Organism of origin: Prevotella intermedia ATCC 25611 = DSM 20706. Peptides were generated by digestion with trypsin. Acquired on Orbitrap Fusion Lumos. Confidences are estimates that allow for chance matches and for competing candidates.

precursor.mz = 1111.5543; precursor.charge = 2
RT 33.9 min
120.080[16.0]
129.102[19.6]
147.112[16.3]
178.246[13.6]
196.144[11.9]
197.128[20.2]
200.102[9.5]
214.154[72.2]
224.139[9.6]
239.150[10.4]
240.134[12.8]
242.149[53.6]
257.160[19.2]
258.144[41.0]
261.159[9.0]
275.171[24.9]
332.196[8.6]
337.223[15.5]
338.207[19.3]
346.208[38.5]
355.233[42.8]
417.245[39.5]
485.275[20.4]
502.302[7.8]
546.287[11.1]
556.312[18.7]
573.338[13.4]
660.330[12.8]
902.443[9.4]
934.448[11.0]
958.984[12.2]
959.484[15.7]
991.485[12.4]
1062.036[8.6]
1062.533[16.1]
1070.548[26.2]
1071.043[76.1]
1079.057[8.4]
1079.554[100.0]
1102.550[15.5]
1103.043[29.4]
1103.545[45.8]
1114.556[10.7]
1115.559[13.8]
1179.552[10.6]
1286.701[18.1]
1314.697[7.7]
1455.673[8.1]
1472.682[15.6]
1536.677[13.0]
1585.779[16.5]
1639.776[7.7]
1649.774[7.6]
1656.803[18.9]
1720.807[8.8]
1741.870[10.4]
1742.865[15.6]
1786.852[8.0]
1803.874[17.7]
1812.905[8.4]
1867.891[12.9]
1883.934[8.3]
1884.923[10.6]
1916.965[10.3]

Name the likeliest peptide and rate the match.
QILFALNQDRDM(ox)TNEAAQK
ID confidence: 90%
Could also be: none close

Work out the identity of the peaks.
120.080: imm F, 129.102: y1-H2O, 147.112: y1, 200.102: AQ internal, 214.154: a2, 224.139: b2-H2O, 242.149: b2, 257.160: y2-H2O, 258.144: y2-NH3, 261.159: LF internal, 275.171: y2, 332.196: LFA internal, 337.223: b3-H2O, 338.207: b3-NH3, 346.208: y3, 355.233: b3, 417.245: y4, 485.275: b4-NH3, 502.302: b4, 546.287: y5, 556.312: b5-NH3, 573.338: b5, 660.330: y6, 1102.550: precursor-H2O(2+), 1103.043: precursor-NH3(2+), 1103.545: precursor-NH3(2+) iso1, 1179.552: y10, 1536.677: y13, 1649.774: y14, 1720.807: y15

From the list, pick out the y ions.
y1, y2, y3, y4, y5, y6, y10, y13, y14 and y15.

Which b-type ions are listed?
b2, b3, b4 and b5.